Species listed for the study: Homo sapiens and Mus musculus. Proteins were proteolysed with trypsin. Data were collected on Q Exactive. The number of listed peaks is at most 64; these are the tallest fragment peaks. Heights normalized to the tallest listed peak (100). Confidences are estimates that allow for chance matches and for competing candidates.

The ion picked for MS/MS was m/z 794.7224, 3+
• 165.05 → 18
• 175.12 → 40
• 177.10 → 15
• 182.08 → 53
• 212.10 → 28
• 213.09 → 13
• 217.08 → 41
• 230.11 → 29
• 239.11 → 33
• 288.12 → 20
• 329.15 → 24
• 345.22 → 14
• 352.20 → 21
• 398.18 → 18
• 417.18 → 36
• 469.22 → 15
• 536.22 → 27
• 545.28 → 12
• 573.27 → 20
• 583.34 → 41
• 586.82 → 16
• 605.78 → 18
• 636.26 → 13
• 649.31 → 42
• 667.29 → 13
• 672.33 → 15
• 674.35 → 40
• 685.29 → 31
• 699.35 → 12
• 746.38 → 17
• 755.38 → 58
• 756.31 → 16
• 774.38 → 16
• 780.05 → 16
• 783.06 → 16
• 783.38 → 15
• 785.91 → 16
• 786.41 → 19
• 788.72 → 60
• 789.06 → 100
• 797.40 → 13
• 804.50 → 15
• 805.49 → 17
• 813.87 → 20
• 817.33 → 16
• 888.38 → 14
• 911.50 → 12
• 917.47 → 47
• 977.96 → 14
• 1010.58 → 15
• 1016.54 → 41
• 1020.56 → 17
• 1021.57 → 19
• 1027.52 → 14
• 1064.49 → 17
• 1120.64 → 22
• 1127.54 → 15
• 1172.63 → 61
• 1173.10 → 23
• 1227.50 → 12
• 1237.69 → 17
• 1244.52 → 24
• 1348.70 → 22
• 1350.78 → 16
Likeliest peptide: no confident match